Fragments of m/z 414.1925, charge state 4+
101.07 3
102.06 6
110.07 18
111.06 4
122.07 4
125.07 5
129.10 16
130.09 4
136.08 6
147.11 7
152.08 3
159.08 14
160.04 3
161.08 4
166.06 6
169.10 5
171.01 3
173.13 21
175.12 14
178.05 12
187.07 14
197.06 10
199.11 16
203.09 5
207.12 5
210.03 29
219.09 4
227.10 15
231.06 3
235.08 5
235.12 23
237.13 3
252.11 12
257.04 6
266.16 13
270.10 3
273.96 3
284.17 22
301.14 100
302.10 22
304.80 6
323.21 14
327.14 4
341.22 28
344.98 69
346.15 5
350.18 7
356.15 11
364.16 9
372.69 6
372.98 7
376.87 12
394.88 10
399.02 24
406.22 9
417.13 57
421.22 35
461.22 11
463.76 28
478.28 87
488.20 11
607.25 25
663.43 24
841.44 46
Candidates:
#1 DADDVAPEPHEPPHK	confident
Modified residues: none
Formula: C71H104N20O26
Calculated mass: 1652.7431 Da
Precursor mass error: -1.3 ppm
Share of listed intensity explained: 36%
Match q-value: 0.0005
Taxon: Chlamydomonas reinhardtii
Peak identities:
y1 +K	147.11
y2 +H	284.17
y4 +PP	478.28
y6²⁺ +HE	372.69
y7 +P	841.44
y7²⁺	421.22
b2 +DA	187.07
b3 +D	302.10
b4 +D	417.13
y1-H2O	129.10
y1-NH3	130.09
y2-H2O	266.16
a2	159.08
imm(E)	102.06
imm(H)	110.07

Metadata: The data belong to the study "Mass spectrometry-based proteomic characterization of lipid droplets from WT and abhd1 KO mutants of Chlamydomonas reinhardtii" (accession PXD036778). Taxon: Chlamydomonas reinhardtii. Experimental condition: material: isolated lipid droplets; treatment: nitrogen starvation; genotype: abhd1-1 knockout. Digestion enzyme: trypsin. The data come from Q Exactive HF.